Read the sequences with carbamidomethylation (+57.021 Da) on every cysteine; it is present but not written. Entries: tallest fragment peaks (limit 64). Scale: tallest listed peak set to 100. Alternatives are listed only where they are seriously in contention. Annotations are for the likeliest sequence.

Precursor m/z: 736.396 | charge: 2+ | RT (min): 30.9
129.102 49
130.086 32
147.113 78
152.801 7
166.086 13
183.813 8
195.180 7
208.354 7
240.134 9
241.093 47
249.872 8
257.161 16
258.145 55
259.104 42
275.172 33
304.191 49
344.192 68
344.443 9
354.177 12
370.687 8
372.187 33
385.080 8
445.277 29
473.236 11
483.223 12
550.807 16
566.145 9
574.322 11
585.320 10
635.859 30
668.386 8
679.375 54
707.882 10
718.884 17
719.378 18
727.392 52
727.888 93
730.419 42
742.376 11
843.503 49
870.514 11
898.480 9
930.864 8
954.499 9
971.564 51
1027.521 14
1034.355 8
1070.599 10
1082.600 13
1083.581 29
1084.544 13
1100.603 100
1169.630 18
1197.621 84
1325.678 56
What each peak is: 147.11 -> y1 +K, 275.17 -> y2 +Q, 445.28 -> y4 +GL, 574.32 -> y5 +E, 730.42 -> y6 +R, 843.50 -> y7 +L, 971.56 -> y8 +Q, 1100.60 -> y9 +E, 550.81 -> y9²⁺, 635.86 -> y11²⁺ +GI, 679.38 -> y12²⁺ +S, 707.88 -> y13²⁺ +G, 259.10 -> b4, 372.19 -> b5 +I, 742.38 -> b8 +EQL, 898.48 -> b9 +R, 1027.52 -> b10 +E, 1084.54 -> b11 +G, 1197.62 -> b12 +L, 1325.68 -> b13 +Q, 129.10 -> y1-H2O, 130.09 -> y1-NH3, 257.16 -> y2-H2O, 258.15 -> y2-NH3, 1082.60 -> y9-H2O, 1083.58 -> y9-NH3, 241.09 -> b4-H2O, 354.18 -> b5-H2O, 483.22 -> b6-H2O, 344.19 -> a5, 1169.63 -> a12, 727.39 -> precursor-H2O²⁺, 727.89 -> precursor-NH3²⁺
Proposed peptide: GGSGIEQLREGLQK (prob. 0.99)
PTMs: none; Calculated monoisotopic mass: 1470.7791 Da; Precursor neutral mass: 1470.777 Da; Residues the ladder does not order: none

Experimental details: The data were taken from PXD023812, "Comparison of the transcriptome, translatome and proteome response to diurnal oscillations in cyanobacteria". The sample was sourced from Synechocystis sp. PCC 6803 substr. GT-I. The study asks why oscillating transcription under day-night cycles does not translate into oscillating protein levels in cyanobacteria. Synechocystis sp. PCC 6803 was grown in a turbidostat photobioreactor under an artificial sinusoidal day-night light regime and sampled at five diurnal time points in duplicate. The runs are the shotgun proteomics layer of a transcriptome, translatome and proteome comparison. Sample conditions: strain: PCC 6803 substrain GT-I; material: cells; medium: BG-11; setting: turbidostat photobioreactor, artificial day-night light regime, 7% CO2. The protease here was trypsin. The instrument in this experiment was Q Exactive HF; ions were fragmented by HCD.